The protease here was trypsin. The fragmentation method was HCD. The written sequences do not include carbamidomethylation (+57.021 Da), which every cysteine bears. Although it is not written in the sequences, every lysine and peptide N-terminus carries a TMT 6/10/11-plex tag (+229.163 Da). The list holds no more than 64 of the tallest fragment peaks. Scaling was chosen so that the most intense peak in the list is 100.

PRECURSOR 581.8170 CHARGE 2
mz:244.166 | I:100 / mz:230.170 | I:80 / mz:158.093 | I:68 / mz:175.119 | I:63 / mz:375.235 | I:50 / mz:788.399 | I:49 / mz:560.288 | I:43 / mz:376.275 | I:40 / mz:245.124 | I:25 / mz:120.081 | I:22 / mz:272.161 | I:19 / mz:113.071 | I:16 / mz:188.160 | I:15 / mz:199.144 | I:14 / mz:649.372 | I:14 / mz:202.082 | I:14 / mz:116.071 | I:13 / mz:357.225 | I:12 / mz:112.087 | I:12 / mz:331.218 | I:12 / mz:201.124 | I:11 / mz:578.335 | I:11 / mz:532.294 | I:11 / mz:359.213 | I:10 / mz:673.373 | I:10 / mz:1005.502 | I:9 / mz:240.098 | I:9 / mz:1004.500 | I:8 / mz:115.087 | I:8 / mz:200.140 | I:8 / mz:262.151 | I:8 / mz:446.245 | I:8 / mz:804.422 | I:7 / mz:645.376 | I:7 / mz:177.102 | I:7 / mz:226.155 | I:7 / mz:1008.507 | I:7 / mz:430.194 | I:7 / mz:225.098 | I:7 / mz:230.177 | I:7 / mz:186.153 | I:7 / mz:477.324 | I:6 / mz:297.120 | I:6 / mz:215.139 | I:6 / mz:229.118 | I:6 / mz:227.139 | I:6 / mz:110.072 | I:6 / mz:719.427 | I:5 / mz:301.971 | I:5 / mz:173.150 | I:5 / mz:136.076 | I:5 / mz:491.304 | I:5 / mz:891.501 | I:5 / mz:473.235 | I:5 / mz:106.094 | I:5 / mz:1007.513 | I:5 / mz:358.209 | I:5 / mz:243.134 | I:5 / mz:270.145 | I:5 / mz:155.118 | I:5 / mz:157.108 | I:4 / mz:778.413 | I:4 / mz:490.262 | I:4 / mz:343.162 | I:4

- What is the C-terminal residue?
  R, arginine.

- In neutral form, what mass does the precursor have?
  The m/z less the proton mass (1.00728), all multiplied by 2, is 1161.619 Da.

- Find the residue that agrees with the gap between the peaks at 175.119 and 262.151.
  The spacing of 87.032 matches serine (S), whose residue mass is 87.032.

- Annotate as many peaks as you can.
  y1 +R	175.119
y2 +S	262.151
y3 +I	375.235
y4 +D	490.262
y7 +SNL	804.422
b1 +E	359.213
b2 +S	446.245
b3 +N	560.288
b4 +L	673.373
b5 +D	788.399
y1-H2O	157.108
y1-NH3	158.093
y2-NH3	245.124
y3-H2O	357.225
y3-NH3	358.209
y4-NH3	473.235
a1	331.218
a3	532.294
a4	645.376
int(NLD)	343.162
int(SNLD)	430.194
Imm-R-NH3	112.087
whole tag	230.170

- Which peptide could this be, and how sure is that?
  ESNLDISR
Est. probability: 99%

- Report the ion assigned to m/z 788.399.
  m/z 788.399 corresponds to b5, i.e. the first 5 residues (ESNLD), charge 1+.

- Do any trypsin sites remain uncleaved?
  It has none.

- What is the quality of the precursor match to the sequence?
  We calculate m/z 581.8169, so the error is +0.2 ppm.